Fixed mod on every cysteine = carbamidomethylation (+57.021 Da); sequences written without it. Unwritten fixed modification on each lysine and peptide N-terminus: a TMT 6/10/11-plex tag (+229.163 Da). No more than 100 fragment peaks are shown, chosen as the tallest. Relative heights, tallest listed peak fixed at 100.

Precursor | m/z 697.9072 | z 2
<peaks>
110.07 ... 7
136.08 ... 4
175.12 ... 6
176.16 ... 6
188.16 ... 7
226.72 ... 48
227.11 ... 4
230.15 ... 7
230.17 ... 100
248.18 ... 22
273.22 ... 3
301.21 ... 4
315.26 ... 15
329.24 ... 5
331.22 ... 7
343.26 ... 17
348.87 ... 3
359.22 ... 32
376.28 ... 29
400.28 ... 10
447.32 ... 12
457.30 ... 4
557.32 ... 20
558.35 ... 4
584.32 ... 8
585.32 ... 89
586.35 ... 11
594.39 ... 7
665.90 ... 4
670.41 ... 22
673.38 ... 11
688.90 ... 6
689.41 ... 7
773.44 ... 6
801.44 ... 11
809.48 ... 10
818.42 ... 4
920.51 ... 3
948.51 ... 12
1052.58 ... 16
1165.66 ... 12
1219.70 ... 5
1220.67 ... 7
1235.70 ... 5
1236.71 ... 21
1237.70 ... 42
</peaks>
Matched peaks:
376.28	y1 +K
447.32	y2 +A
594.39	y3 +F
809.48	y5 +SQ
1052.58	y8 +GGE
343.26	b1 +L
400.28	b2 +G
457.30	b3 +G
586.35	b4 +E
673.38	b5 +S
801.44	b6 +Q
948.51	b7 +F
920.51	y6-18
315.26	a1
558.35	a4
773.44	a6
688.90	prec-18^2+
230.17	intact tag
689.41	prec-18^2+ isotope
Sequences that fit:
- LGGESQFAK - 90%
Modified residues: only the fixed ones; Monoisotopic mass: 1393.7971 Da; Precursor mass error: +2.0 ppm; Intensity explained: 42%; Bonds covered: 8 of 8; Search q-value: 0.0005; Precursor neutral mass: 1393.800 Da; Stretches of unproven order: none

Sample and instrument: The biological source of the sample is Arabidopsis thaliana. Sample details: material: whole seedlings. Digestion: trypsin. The instrument was Q Exactive, and the fragmentation method was HCD.